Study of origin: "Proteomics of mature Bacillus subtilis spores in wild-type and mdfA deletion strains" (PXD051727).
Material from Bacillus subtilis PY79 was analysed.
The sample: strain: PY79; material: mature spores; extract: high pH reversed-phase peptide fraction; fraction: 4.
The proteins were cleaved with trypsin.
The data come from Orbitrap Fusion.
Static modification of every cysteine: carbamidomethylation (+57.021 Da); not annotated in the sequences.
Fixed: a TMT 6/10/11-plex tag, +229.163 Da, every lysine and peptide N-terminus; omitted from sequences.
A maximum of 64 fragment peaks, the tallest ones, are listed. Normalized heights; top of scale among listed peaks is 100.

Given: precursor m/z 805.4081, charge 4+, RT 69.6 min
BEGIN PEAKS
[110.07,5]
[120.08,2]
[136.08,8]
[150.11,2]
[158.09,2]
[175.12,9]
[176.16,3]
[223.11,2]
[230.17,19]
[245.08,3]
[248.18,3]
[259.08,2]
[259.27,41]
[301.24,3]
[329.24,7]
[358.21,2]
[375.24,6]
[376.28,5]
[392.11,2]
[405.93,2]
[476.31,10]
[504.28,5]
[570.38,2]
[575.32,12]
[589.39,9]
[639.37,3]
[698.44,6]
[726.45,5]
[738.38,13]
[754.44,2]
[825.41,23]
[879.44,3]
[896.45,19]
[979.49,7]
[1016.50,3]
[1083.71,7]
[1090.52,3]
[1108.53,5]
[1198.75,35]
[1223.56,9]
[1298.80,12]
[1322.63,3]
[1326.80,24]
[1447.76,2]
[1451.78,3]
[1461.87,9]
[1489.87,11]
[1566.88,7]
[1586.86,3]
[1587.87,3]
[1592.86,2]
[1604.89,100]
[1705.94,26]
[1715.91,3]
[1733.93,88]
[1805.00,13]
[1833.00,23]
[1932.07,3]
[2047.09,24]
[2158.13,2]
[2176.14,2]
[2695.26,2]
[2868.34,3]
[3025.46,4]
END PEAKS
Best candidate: VFIHKDQYDEVVDEM(+15.99)ASYAESLR
Match probability: 99%
Other contenders: -
Monoisotopic mass: 3217.6007 Da
Precursor mass error: +0.8 ppm
Explained intensity: 84%
Bonds covered: 21 of 22
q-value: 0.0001
Taxon: Bacillus subtilis
Order taken from the database: S21-L22
Fragment ions:
BEGIN PEAKS
[110.07,5] (imm. H)
[120.08,2] (imm. F)
[136.08,8] (imm. Y)
[150.11,2] (unknown)
[158.09,2] (y1-NH3)
[175.12,9] (y1)
[176.16,3] (unknown)
[223.11,2] (unknown)
[230.17,19] (tag ion)
[245.08,3] (int. DE)
[248.18,3] (unknown)
[259.08,2] (unknown)
[259.27,41] (unknown)
[301.24,3] (a1)
[329.24,7] (b1)
[358.21,2] (y3-NH3)
[375.24,6] (y3)
[376.28,5] (unknown)
[392.11,2] (int. DEM(+15.99))
[405.93,2] (unknown)
[476.31,10] (b2)
[504.28,5] (y4)
[570.38,2] (unknown)
[575.32,12] (y5)
[589.39,9] (b3)
[639.37,3] (unknown)
[698.44,6] (unknown)
[726.45,5] (b4)
[738.38,13] (y6)
[754.44,2] (unknown)
[825.41,23] (y7)
[879.44,3] (unknown)
[896.45,19] (y8)
[979.49,7] (y9-CH4SO)
[1016.50,3] (unknown)
[1083.71,7] (b5)
[1090.52,3] (unknown)
[1108.53,5] (y10-CH4SO)
[1198.75,35] (b6)
[1223.56,9] (y11-CH4SO)
[1298.80,12] (a7)
[1322.63,3] (y12-CH4SO)
[1326.80,24] (b7)
[1447.76,2] (unknown)
[1451.78,3] (unknown)
[1461.87,9] (a8)
[1489.87,11] (b8)
[1566.88,7] (unknown)
[1586.86,3] (b9-H2O)
[1587.87,3] (b9-NH3)
[1592.86,2] (unknown)
[1604.89,100] (b9)
[1705.94,26] (a10)
[1715.91,3] (b10-H2O)
[1733.93,88] (b10)
[1805.00,13] (a11)
[1833.00,23] (b11)
[1932.07,3] (b12)
[2047.09,24] (b13)
[2158.13,2] (b14-H2O)
[2176.14,2] (b14)
[2695.26,2] (unknown)
[2868.34,3] (unknown)
[3025.46,4] (unknown)
END PEAKS